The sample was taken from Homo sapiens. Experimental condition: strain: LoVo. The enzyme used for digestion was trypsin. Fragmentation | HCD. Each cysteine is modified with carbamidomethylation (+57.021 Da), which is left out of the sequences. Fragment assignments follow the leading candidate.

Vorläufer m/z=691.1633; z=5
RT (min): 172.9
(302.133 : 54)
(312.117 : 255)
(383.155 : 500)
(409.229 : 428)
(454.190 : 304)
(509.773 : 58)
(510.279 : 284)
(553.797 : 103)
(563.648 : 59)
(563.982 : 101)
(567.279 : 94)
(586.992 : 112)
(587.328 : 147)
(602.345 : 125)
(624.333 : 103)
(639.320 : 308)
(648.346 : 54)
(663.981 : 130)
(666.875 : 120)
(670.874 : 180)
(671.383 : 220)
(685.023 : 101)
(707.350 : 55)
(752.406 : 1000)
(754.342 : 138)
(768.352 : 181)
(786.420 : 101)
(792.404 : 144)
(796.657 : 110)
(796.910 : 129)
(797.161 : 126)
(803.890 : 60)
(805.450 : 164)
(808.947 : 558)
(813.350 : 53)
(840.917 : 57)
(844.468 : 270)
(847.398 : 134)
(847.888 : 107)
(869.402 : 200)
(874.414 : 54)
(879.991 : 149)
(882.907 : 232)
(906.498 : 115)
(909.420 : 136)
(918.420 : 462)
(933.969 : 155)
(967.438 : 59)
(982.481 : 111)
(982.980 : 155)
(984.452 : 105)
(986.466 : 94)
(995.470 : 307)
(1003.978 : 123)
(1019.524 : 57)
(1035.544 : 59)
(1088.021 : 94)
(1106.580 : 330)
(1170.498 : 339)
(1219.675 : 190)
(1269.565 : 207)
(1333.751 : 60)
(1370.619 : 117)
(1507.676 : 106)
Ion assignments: y3 (409.229); y4 (510.279); y5 (639.320); y6 (768.352); y7 (869.402); y8 (984.452); y10 (1170.498); y11 (1269.565); y12 (1370.619); y13 (1507.676); y13^2 (754.342); y14^2 (803.890); y15^2 (847.398); y16^2 (882.907); y17^2 (918.420); y18^2 (982.481); y16-17^2 (874.414); y17-18^2 (909.420); int(TEA) (302.133); y18^2+i (982.980)
Top candidate: [Carbamyl]-LIGPLSHSILTEAIKAASVHTVGEDTEETPHR - 90%
Modified residues: carbamylation on the N-terminus; Elemental formula: C149H243N43O51; Calculated monoisotopic mass: 3450.7743 Da; Mass error: +1.7 ppm; Share of listed intensity explained: 34%; Protein match: Ribonucleases P/MRP protein subunit POP1 (POP1, Q99575); Protein's organism: Homo sapiens; Precursor neutral mass: 3450.780 Da; Order not shown by the fragments: L1-I14, G23-E24, P30-R32